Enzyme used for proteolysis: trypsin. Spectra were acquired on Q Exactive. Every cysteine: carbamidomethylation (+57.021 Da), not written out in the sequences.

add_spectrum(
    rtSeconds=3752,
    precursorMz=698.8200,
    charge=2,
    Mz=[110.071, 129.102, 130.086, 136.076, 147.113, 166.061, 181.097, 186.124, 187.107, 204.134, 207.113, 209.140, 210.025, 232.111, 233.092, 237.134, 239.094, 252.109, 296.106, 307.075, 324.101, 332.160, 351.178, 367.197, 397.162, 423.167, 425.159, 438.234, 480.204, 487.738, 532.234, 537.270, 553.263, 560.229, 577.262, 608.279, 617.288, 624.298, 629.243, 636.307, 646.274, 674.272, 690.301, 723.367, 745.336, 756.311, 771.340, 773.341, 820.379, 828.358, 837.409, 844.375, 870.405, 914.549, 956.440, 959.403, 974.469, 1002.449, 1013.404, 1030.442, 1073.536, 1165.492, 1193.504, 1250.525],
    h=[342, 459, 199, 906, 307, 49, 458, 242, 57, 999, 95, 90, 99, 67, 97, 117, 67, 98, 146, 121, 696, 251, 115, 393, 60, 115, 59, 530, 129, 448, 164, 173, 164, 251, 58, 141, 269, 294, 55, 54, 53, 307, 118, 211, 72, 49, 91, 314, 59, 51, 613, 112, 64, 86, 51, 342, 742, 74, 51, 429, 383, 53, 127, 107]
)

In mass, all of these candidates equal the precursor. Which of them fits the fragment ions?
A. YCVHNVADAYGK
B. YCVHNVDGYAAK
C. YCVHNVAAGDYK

YCVHNVADAYGK (A).

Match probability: 99%
Ions assigned: 110.071 = Imm-H | 129.102 = y(1)-H2O | 130.086 = y(1)-NH3 | 136.076 = Imm-Y | 147.113 = y(1) | 186.124 = y(2)-H2O | 187.107 = y(2)-NH3 | 204.134 = y(2) | 209.140 = internal VH-CO | 237.134 = internal VH | 252.109 = internal HN | 296.106 = a(2) | 324.101 = b(2) | 351.178 = internal VHN | 367.197 = y(3) | 397.162 = internal CVH | 423.167 = b(3) | 438.234 = y(4) | 480.204 = b(8)++ | 487.738 = y(9)++ | 532.234 = a(4) | 537.270 = y(10)++ | 553.263 = y(5) | 560.229 = b(4) | 608.279 = y(11)-H2O++ | 617.288 = y(11)++ | 624.298 = y(6) | 646.274 = a(5) | 674.272 = b(5) | 690.301 = p-NH3++ | 723.367 = y(7) | 756.311 = b(6)-NH3 | 773.341 = b(6) | 820.379 = y(8)-NH3 | 837.409 = y(8) | 844.375 = b(7) | 959.403 = b(8) | 974.469 = y(9) | 1002.449 = a(9) | 1030.442 = b(9) | 1073.536 = y(10) | 1193.504 = b(10) | 1250.525 = b(11)